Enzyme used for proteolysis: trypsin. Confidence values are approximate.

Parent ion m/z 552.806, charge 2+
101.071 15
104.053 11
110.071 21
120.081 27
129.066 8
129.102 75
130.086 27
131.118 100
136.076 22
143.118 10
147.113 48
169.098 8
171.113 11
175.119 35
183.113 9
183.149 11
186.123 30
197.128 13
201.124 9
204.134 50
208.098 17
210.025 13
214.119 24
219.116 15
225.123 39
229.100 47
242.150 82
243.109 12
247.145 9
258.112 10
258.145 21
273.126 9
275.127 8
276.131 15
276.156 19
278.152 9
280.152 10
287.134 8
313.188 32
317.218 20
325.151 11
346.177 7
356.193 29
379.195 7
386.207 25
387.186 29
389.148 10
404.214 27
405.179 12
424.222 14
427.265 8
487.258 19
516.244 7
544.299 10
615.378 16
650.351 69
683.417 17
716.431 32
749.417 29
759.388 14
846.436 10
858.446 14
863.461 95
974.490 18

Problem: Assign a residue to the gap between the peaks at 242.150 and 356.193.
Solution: The peaks are 114.043 apart, matching asparagine (N) with residue mass 114.043.

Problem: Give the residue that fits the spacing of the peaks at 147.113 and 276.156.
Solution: Gap 129.043: glutamate (E), residue mass 129.043.

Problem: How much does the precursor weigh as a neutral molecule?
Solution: 1103.597 Da, obtained as 2 × (m/z − 1.00728).

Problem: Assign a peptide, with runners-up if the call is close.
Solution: LQNVVFQEK - 99%

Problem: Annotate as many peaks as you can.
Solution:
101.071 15 [Q immonium]
104.053 11 [unknown]
110.071 21 [unknown]
120.081 27 [F immonium]
129.066 8 [unknown]
129.102 75 [y(1)-H2O+]
130.086 27 [y(1)-NH3+]
131.118 100 [unknown]
136.076 22 [unknown]
143.118 10 [unknown]
147.113 48 [y(1)+]
169.098 8 [unknown]
171.113 11 [unknown]
175.119 35 [unknown]
183.113 9 [unknown]
183.149 11 [unknown]
186.123 30 [internal-NV-CO]
197.128 13 [unknown]
201.124 9 [unknown]
204.134 50 [unknown]
208.098 17 [unknown]
210.025 13 [unknown]
214.119 24 [internal-NV]
219.116 15 [unknown]
225.123 39 [b(2)-NH3+]
229.100 47 [unknown]
242.150 82 [b(2)+]
243.109 12 [internal-QN]
247.145 9 [internal-VF]
258.112 10 [unknown]
258.145 21 [y(2)-H2O+]
273.126 9 [unknown]
275.127 8 [unknown]
276.131 15 [unknown]
276.156 19 [y(2)+]
278.152 9 [unknown]
280.152 10 [unknown]
287.134 8 [unknown]
313.188 32 [internal-NVV]
317.218 20 [unknown]
325.151 11 [unknown]
346.177 7 [unknown]
356.193 29 [b(3)+]
379.195 7 [unknown]
386.207 25 [y(3)-H2O+]
387.186 29 [y(3)-NH3+]
389.148 10 [unknown]
404.214 27 [y(3)+]
405.179 12 [internal-FQE]
424.222 14 [unknown]
427.265 8 [unknown]
487.258 19 [y(8)-H2O++]
516.244 7 [unknown]
544.299 10 [unknown]
615.378 16 [unknown]
650.351 69 [y(5)+]
683.417 17 [unknown]
716.431 32 [unknown]
749.417 29 [y(6)+]
759.388 14 [unknown]
846.436 10 [y(7)-NH3+]
858.446 14 [unknown]
863.461 95 [y(7)+]
974.490 18 [y(8)-NH3+]